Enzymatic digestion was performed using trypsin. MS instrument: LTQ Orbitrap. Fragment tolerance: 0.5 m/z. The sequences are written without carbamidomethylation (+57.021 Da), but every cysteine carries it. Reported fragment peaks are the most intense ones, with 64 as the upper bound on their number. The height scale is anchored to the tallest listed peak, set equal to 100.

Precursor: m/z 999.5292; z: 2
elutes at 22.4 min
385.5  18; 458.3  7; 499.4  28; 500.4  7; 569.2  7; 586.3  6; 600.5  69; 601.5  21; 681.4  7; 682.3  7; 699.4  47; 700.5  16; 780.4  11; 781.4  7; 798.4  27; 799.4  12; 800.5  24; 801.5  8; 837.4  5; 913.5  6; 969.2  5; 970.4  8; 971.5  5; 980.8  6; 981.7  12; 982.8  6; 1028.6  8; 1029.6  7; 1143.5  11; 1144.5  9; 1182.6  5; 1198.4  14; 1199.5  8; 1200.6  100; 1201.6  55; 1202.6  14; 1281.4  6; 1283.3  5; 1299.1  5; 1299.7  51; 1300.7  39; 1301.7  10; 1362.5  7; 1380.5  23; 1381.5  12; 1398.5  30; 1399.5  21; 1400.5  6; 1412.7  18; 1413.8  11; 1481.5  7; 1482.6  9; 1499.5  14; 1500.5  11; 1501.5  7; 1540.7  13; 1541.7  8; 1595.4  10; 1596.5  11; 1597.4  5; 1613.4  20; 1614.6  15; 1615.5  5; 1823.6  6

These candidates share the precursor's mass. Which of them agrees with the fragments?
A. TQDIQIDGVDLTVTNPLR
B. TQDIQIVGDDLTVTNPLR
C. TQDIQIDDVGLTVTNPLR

B
Matches (b and y ions) = 18 for A, 21 for B and 18 for C.

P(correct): 0.99
Ions assigned:
1200.6,y11
600.5,y5
1201.6,y11 isotope
1299.7,y12
699.4,y6 or b6
1300.7,y12 isotope
1398.5,b13
499.4,y4
798.4,b7
800.5,y7
1380.5,b13-18
1399.5,b13 isotope
601.5,y5 isotope
385.5,y3
1412.7,y13
1198.4,b11
1499.5,b14
1540.7,y14
799.4,b7 isotope
1381.5,b13-18 isotope
1143.5,y10
1413.8,y13 isotope
780.4,b7-18
1500.5,b14 isotope
1144.5,y10 isotope
1028.6,y9
1199.5,b11 isotope
970.4,b9
1541.7,y14 isotope
801.5,y7 isotope
500.4,y4 isotope
458.3,b4
569.2,b5-17
1029.6,y9 isotope
586.3,b5
913.5,y8
1182.6,y11-18
837.4,b8-18
971.5,b9 isotope